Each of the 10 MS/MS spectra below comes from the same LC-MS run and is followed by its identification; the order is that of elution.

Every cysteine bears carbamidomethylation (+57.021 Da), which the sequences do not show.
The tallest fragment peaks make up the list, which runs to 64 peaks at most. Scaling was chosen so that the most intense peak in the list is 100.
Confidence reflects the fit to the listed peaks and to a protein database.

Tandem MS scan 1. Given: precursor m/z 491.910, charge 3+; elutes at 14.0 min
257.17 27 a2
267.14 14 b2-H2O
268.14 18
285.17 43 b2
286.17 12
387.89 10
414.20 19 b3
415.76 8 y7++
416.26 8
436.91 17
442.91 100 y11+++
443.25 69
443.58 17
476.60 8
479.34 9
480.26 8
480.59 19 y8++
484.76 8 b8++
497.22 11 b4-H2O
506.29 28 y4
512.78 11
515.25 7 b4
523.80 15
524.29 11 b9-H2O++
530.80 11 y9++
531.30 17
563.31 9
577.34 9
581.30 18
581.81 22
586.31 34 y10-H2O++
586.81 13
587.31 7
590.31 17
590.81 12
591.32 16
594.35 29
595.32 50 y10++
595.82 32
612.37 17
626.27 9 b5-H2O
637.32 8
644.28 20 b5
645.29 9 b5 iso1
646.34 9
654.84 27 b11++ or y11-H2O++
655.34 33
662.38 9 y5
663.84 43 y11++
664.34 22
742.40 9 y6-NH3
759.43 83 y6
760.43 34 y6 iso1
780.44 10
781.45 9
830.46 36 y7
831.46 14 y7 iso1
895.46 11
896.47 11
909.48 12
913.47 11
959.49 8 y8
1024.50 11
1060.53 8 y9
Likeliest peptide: FHETEAPRPKDF - 99%
PTMs: none
Elemental formula: C67H96N18O20
Calculated monoisotopic mass: 1472.7048 Da
Explained intensity: 55%
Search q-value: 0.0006
Source protein: NADH dehydrogenase [ubiquinone] 1 alpha subcomplex subunit 6 (NDUFA6, P56556)
Protein positions: 107-118
Neutral mass: 1472.708 Da

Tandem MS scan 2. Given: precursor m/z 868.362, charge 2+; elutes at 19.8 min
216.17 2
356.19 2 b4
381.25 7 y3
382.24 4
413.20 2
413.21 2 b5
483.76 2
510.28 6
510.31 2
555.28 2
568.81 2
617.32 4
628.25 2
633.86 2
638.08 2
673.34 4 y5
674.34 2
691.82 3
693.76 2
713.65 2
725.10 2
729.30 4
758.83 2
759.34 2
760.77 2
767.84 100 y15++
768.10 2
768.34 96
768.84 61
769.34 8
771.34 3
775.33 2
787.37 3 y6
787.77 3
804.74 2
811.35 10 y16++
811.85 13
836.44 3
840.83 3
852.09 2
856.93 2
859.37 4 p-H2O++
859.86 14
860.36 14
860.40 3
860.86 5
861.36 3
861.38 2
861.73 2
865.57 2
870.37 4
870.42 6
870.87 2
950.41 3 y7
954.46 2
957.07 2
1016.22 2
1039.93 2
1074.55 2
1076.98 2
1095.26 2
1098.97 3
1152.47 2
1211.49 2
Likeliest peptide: NSPGGGGGSDYNYESKF - 99%
PTMs: none
Elemental formula: C74H102N20O29
Calculated monoisotopic mass: 1734.7122 Da
Explained intensity: 29%
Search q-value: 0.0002
Source protein: Interleukin enhancer-binding factor 3 (ILF3, Q12906)
Protein positions: 791-807
Neutral mass: 1734.709 Da

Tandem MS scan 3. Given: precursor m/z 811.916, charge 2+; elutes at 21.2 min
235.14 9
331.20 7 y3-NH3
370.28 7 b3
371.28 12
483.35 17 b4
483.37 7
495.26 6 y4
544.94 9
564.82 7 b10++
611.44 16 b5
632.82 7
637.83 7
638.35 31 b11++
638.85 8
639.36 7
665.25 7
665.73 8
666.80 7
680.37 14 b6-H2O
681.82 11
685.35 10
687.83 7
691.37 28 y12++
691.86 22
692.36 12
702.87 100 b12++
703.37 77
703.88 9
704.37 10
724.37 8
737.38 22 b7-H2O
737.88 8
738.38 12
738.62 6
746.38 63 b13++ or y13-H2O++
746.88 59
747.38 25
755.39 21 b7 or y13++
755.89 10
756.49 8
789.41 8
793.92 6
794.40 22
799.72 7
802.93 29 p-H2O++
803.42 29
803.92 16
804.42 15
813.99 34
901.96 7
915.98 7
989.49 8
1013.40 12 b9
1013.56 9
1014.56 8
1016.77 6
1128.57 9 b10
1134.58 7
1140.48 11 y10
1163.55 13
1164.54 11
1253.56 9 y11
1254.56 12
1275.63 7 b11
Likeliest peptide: IQKIKSGEEDFESL - 99%
PTMs: none
Elemental formula: C71H115N17O26
Calculated monoisotopic mass: 1621.8199 Da
Explained intensity: 41%
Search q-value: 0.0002
Source protein: Peptidyl-prolyl cis-trans isomerase NIMA-interacting 1 (PIN1, Q13526)
Protein positions: 93-106
Neutral mass: 1621.817 Da

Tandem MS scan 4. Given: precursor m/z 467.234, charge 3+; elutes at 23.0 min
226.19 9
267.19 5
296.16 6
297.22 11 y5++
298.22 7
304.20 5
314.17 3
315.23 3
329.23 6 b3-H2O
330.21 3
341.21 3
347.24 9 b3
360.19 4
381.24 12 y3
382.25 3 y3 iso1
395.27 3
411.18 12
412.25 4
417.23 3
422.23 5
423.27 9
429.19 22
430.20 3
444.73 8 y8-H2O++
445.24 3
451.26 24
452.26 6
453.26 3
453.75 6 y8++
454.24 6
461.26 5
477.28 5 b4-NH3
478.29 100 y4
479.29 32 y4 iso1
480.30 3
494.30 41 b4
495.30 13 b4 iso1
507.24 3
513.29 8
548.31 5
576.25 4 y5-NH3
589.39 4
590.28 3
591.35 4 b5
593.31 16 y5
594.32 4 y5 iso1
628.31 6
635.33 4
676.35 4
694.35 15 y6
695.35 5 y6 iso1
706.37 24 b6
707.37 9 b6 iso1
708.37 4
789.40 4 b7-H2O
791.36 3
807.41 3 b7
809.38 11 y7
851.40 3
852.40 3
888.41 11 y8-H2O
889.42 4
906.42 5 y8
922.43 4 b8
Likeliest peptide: AKFFPDTDPKAY - 99%
PTMs: none
Elemental formula: C67H94N14O19
Calculated monoisotopic mass: 1398.6820 Da
Explained intensity: 64%
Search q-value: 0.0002
Source protein: Recoverin (RCVRN, P35243)
Protein positions: 54-65
Neutral mass: 1398.680 Da

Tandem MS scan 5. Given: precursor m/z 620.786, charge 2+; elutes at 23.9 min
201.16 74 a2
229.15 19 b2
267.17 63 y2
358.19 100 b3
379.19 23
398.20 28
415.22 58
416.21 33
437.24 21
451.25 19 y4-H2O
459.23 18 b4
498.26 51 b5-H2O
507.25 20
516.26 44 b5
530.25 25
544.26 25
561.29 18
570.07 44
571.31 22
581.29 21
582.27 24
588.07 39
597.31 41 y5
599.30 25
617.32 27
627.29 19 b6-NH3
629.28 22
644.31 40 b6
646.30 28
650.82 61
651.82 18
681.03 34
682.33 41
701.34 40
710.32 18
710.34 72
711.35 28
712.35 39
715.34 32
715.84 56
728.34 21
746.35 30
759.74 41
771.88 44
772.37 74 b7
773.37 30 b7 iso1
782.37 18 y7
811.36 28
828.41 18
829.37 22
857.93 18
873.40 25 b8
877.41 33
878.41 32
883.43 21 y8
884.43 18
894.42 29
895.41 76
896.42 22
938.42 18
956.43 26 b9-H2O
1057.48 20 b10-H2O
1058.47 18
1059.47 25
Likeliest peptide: DIETGQQTTTF - 99%
PTMs: none
Elemental formula: C52H81N13O22
Calculated monoisotopic mass: 1239.5619 Da
Explained intensity: 33%
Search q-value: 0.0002
Source protein: Guanine nucleotide-binding protein G(I)/G(S)/G(T) subunit beta-1 (GNB1, P62873)
Protein positions: 170-180
Neutral mass: 1239.557 Da

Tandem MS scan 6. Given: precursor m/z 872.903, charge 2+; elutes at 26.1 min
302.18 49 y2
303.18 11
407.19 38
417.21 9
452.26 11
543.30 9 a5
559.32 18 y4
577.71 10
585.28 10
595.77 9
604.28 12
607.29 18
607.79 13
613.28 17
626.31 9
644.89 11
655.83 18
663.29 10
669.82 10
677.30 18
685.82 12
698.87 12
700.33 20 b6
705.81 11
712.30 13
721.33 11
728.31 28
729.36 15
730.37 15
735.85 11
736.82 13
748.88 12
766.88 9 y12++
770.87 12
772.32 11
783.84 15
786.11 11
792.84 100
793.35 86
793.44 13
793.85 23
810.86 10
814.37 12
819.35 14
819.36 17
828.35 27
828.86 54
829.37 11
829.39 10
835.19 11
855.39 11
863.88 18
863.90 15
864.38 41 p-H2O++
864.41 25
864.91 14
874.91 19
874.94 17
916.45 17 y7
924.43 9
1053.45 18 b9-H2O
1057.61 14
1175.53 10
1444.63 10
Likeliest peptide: [Gln->pyro-Glu]-QTKTEEEEIDRTPW - 90%
PTMs: cyclisation to pyroglutamate on the N-terminus
Elemental formula: C75H113N19O29
Calculated monoisotopic mass: 1743.7952 Da
Explained intensity: 15%
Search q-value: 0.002
Source protein: Splicing factor 3B subunit 2 (SF3B2, Q13435)
Protein positions: 695-708
Neutral mass: 1743.791 Da

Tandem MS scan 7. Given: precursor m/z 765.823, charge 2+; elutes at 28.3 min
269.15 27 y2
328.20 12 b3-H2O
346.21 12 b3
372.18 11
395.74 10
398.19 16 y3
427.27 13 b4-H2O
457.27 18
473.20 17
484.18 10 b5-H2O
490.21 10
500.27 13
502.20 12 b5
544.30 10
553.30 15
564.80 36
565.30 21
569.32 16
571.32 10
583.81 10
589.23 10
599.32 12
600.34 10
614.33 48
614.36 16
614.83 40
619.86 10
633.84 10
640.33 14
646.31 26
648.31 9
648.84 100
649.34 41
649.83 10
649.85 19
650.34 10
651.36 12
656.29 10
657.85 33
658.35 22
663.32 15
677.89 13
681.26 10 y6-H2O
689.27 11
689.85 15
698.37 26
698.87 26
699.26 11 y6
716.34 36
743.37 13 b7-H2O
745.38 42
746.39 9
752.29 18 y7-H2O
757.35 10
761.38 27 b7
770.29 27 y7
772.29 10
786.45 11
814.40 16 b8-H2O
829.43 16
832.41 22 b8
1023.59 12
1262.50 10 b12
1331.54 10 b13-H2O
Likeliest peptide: IMTVGCVAGDEESY - 90%
PTMs: only the fixed ones
Elemental formula: C63H99N15O25S2
Calculated monoisotopic mass: 1529.6378 Da
Explained intensity: 23%
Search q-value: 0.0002
Neutral mass: 1529.631 Da

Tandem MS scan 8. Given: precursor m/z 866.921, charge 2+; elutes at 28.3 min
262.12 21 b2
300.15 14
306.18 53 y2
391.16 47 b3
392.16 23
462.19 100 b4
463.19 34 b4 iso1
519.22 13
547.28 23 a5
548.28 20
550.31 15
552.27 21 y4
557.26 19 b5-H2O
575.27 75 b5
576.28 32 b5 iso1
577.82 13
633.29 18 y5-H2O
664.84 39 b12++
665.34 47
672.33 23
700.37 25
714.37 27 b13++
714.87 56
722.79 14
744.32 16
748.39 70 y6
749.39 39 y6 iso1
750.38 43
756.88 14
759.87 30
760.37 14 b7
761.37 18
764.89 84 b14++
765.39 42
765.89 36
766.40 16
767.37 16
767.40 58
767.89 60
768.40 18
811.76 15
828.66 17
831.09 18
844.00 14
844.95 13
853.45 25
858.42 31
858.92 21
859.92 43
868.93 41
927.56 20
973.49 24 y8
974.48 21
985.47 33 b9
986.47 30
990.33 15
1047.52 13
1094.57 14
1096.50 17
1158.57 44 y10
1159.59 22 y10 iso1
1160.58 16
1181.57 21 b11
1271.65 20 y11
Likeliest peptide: TCEAIGKPQPVM[Oxidation]VTW - 99%
PTMs: oxidation on M12
Elemental formula: C76H121N19O23S2
Calculated monoisotopic mass: 1731.8324 Da
Explained intensity: 46%
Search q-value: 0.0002
Source protein: Cell adhesion molecule 1 (CADM1, Q9BY67)
Protein positions: 266-280
Neutral mass: 1731.827 Da

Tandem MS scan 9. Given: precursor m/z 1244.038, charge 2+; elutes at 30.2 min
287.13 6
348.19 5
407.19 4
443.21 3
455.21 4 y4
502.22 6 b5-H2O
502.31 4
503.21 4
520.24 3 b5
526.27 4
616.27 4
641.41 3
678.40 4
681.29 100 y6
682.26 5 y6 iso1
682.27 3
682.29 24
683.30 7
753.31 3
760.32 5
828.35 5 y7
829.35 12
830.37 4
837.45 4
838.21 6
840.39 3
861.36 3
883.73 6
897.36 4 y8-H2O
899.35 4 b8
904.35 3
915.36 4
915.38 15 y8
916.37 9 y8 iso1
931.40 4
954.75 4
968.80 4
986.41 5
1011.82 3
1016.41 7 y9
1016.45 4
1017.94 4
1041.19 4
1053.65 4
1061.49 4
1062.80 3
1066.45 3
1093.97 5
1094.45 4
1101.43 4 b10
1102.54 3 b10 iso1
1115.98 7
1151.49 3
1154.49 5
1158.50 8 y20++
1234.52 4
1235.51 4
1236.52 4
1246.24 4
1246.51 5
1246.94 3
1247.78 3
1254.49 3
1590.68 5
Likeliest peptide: GDPSYSYETTEKITSFPESEGY - 90%
PTMs: none
Elemental formula: C110H155N23O43
Calculated monoisotopic mass: 2486.0649 Da
Explained intensity: 44%
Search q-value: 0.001
Source protein: Microtubule-associated protein 1B (MAP1B, P46821)
Protein positions: 2002-2023
Neutral mass: 2486.061 Da

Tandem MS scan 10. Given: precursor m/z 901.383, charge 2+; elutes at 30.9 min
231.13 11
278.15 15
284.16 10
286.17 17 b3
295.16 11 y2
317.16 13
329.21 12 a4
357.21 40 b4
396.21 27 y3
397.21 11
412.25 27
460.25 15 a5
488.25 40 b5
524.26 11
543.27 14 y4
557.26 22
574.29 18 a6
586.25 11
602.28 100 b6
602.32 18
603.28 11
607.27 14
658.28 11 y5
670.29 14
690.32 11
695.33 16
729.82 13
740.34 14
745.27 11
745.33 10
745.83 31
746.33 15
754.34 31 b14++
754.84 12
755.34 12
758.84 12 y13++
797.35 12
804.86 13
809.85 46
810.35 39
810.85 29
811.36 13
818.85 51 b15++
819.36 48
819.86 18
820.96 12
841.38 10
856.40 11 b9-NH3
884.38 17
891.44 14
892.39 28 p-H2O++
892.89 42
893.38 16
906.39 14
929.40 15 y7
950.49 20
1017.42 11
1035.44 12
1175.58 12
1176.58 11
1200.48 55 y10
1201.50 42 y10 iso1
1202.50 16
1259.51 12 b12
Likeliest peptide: GIDAMNPSSRDDFTEF - 99%
PTMs: none
Elemental formula: C76H112N20O29S
Calculated monoisotopic mass: 1800.7625 Da
Explained intensity: 43%
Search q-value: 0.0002
Source protein: Eukaryotic translation initiation factor 3 subunit J (EIF3J, O75822)
Protein positions: 144-159
Neutral mass: 1800.751 Da

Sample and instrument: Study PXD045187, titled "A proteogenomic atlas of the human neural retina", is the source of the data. The sample material stems from Homo sapiens. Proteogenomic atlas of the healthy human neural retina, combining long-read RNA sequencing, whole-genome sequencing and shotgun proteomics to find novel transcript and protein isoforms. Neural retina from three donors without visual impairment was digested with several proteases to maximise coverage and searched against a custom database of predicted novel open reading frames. The sample: material: neural retina; clinical group: healthy (no visual impairment). Proteolysis was carried out with chymotrypsin. Data acquired on timsTOF Pro 2. Fragments were measured at unit resolution, so match them within 0.5 m/z.